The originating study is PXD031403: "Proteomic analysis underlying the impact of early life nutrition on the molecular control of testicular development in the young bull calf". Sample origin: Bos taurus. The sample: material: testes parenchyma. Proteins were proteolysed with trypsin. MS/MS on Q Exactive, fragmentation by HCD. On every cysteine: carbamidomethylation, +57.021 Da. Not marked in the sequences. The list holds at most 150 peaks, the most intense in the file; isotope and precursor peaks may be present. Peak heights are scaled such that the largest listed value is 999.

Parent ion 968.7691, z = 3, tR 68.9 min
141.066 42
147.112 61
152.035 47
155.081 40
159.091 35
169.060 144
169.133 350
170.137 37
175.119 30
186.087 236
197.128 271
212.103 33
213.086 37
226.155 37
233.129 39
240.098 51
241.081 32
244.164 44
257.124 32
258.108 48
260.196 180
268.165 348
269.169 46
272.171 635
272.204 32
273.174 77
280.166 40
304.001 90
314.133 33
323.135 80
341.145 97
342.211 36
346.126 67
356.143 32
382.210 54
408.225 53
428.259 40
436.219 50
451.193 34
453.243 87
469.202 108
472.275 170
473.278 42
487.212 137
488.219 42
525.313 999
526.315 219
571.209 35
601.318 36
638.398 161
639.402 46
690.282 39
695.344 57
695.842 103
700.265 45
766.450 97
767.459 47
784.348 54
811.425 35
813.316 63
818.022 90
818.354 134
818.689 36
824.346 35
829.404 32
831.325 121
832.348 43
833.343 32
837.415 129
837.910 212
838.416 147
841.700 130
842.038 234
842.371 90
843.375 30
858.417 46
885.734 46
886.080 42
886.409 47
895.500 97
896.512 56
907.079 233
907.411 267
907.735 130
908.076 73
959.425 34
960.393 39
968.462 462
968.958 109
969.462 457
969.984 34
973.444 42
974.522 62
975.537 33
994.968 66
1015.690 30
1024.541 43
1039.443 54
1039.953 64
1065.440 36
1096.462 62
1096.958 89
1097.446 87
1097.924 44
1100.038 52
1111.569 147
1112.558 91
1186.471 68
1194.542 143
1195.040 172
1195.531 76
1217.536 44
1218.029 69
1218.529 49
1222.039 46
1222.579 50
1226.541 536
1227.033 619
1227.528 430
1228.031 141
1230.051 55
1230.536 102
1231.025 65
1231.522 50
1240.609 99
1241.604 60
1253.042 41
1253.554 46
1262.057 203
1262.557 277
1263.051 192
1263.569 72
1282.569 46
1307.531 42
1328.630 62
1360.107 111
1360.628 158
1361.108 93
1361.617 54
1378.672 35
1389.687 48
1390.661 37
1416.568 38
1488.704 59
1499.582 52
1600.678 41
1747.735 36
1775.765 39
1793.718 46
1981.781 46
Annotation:
175.119	y(1)+
240.098	b(3)-H2O+
258.108	b(3)+
268.165	internal-LPG
269.169	internal-LPG isotope
272.171	y(2)+
273.174	y(2)+ isotope
341.145	b(4)-H2O+
346.126	internal-ESE
356.143	internal-PEE
428.259	y(4)+
469.202	b(5)-H2O+
487.212	b(5)+
488.219	b(5)+ isotope
525.313	y(5)+
526.315	y(5)+ isotope
638.398	y(6)+
639.402	y(6)+ isotope
766.450	y(7)+
767.459	y(7)+ isotope
813.316	b(8)-H2O+
831.325	b(8)+
895.500	y(8)+
1024.541	y(9)+
1111.569	y(10)+
1186.471	b(11)+
1240.609	y(11)+
1241.604	y(11)+ isotope
1416.568	b(13)+
1488.704	y(13)+
1499.582	b(14)-H2O+
1793.718	b(16)+
Hits:
1. EAGTQPSCPEETETFESEEQLPGVPR, probability 90%
Calculated monoisotopic mass: 2903.2767 Da
Intensity explained: 27%
Order taken from the database: E1-G3, T4-Q5, P6-C8, P9-E11, T12-E13, T14-F15, G23-V24